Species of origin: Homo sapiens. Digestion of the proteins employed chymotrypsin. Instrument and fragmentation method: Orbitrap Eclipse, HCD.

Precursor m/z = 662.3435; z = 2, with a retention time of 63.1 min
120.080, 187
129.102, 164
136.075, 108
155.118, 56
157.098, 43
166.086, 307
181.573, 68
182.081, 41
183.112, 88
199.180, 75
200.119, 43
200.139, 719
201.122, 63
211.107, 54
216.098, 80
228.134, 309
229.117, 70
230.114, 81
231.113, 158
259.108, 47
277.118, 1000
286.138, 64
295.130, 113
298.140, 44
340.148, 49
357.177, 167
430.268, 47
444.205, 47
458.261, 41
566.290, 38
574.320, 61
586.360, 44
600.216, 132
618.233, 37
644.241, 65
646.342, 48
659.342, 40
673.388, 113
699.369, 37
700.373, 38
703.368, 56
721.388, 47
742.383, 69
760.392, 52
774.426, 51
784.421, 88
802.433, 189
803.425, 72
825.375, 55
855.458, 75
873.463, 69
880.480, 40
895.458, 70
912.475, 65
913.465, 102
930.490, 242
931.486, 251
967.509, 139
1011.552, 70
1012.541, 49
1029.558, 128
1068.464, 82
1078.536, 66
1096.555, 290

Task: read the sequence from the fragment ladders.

Precursor (2+) at m/z 662.3435: neutral mass 1322.672 Da.

y fragments, read from the C-terminus, starting with one water and one proton (19.018):
y1 166.086: +147.068 = F
y2 295.130: +129.044 = E
y ion 880.480: +585.350 = an unresolved gap
y ion 967.509: +87.029 = S
y ion 1096.555: +129.046 = E
Subtract the last y ion from the whole peptide (MH+): 227.12 = maybe A + R, or L/I + N, or Q + V; order not shown

b ladder, starting at 1.007 for a proton, read from the N-terminus:
b2 228.134: +227.127 = maybe A + R, or L/I + N, or Q + V; order not shown
b3 357.177: +129.043 = E
b4 444.205: +87.028 = S
b6 659.342: +215.137 = maybe K + S; order not shown
b7 760.392: +101.050 = T
b8 873.463: +113.071 = L/I
b9 930.490: +57.027 = G
b10 1029.558: +99.068 = V
Step from the last b ion to MH+ less water: 276.11 = maybe E + F; order not shown

Combined: [gap 227.127]ES[gap 215.137]TLGVEF. These steps give only the mass of each gap. L is written for L/I.

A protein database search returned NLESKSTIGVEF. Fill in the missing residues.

- NL: calculated 227.127, observed 227.127
- KS: calculated 215.127, observed 215.137
Whole peptide: calculated 1322.672 Da, measured 1322.672.

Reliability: very strong
Peaks accounted for:
166.086 → y(1) +F
295.130 → y(2) +E
880.480 → y(8)
967.509 → y(9) +S
1096.555 → y(10) +E
228.134 → b(2) +NL
357.177 → b(3) +E
444.205 → b(4) +S
659.342 → b(6) +KS
760.392 → b(7) +T
873.463 → b(8) +I
930.490 → b(9) +G
1029.558 → b(10) +V
277.118 → y(2)-H2O
1078.536 → y(10)-H2O
211.107 → b(2)-NH3
340.148 → b(3)-NH3
742.383 → b(7)-H2O
855.458 → b(8)-H2O
912.475 → b(9)-H2O
913.465 → b(9)-NH3
1011.552 → b(10)-H2O
1012.541 → b(10)-NH3
200.139 → a(2)
129.102 → int. GV-CO
157.098 → int. GV
201.122 → int. VE-CO
229.117 → int. VE
286.138 → int. GVE
430.268 → int. KSTI
458.261 → int. LESK
120.080 → immonium F
931.486 → b(9) 13C